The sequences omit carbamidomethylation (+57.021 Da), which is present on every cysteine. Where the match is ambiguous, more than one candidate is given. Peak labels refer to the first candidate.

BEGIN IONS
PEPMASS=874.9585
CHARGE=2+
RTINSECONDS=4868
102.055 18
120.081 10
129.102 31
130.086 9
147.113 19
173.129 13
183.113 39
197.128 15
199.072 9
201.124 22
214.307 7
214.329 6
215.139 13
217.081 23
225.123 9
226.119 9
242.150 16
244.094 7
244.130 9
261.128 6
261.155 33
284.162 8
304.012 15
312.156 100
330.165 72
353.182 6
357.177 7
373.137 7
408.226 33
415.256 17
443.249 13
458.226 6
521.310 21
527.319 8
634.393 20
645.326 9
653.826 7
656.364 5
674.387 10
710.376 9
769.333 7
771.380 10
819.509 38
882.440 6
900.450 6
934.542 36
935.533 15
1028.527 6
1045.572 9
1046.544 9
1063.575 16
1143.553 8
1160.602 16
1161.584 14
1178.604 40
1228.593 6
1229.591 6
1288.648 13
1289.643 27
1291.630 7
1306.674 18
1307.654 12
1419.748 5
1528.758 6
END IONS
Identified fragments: b3-18 (312.16) | b3 (330.17) | y10 (1178.60) | b2-18 (183.11) | y7 (819.51) | y8 (934.54) | y3 (408.23) | y2 (261.16) | y1-18 (129.10) | y11-17 (1289.64) | internal-SE (217.08) | b2 (201.12) | y4 (521.31) | y5 (634.39) | y1 (147.11) | y11 (1306.67) | imm(E) (102.06) | a4 (415.26) | y9 (1063.58) | internal-IQ (242.15) | y10-18 (1160.60) | y10-17 (1161.58) | y11-18 (1288.65) | a2 (173.13) | b4 (443.25) | imm(F) (120.08) | internal-SE-18 (199.07) | y1-17 (130.09) | y2-17 (244.13) | y9-18 (1045.57) | y11-17^2 (645.33) | y12^2 (710.38) | y9-17 (1046.54) | internal-IQD (357.18) | internal-QD (244.09) | internal-QDE (373.14) | b11 isotope (1229.59) | internal-SEIQ (458.23) | b11 (1228.59) | y12 (1419.75)
Best match: LSEIQDEN[+0.9840]GKLLFNK (prob. 99%)
Calculated mass: 1747.8992 Da
Error: +1.8 ppm
Matched intensity: 80%
Bonds covered: 12 of 14
Source protein: Ribosomal protein S1 (rpsA, A0AAI8MLW1)
Organism: Helicobacter cinaedi

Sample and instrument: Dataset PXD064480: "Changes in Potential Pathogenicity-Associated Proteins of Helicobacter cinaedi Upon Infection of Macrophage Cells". The sample was taken from Helicobacter cinaedi CCUG 18818 = ATCC BAA-847. Experimental condition: strain: ATCC BAA-847. Protease for the digest: trypsin. Recorded on Q Exactive HF.